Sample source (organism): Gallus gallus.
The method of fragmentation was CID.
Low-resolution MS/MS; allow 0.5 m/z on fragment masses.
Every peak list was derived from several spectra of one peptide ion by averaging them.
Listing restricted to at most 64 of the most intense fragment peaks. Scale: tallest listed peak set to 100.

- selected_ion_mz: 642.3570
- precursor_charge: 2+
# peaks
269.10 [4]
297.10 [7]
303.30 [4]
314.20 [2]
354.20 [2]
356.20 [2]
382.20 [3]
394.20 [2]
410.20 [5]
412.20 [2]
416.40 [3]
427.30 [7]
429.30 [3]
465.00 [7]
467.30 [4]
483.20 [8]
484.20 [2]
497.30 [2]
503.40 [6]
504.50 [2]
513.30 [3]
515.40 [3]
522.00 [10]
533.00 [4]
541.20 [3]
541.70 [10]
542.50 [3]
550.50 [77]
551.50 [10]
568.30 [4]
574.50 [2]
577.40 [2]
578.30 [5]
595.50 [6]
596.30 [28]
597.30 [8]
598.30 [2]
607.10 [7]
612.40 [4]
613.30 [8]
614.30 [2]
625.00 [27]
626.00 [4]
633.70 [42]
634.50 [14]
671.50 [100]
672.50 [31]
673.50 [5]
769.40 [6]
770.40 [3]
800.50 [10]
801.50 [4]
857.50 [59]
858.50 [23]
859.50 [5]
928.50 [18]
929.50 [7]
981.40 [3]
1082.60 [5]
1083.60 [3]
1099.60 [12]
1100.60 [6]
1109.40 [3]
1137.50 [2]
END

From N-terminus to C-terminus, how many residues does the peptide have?
The peptide is 13 residues long.

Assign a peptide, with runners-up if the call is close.
AIGNAGEPASIKR - 0.99

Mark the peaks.
mz,ion
303.30,y2
356.20,b4
410.20,b5-NH3
416.40,y3
427.30,b5
429.30,y8++
467.30,b6-NH3
503.40,y4
504.50,y4 isotope
522.00,y10++
550.50,y11++
574.50,y5
596.30,b7-NH3
597.30,b7-NH3 isotope
613.30,b7
614.30,b7 isotope
633.70,prec-H2O++
671.50,y6
672.50,y6 isotope
800.50,y7
801.50,y7 isotope
857.50,y8
858.50,y8 isotope
928.50,y9
929.50,y9 isotope
1082.60,y11-NH3
1083.60,y11-NH3 isotope
1099.60,y11
1100.60,y11 isotope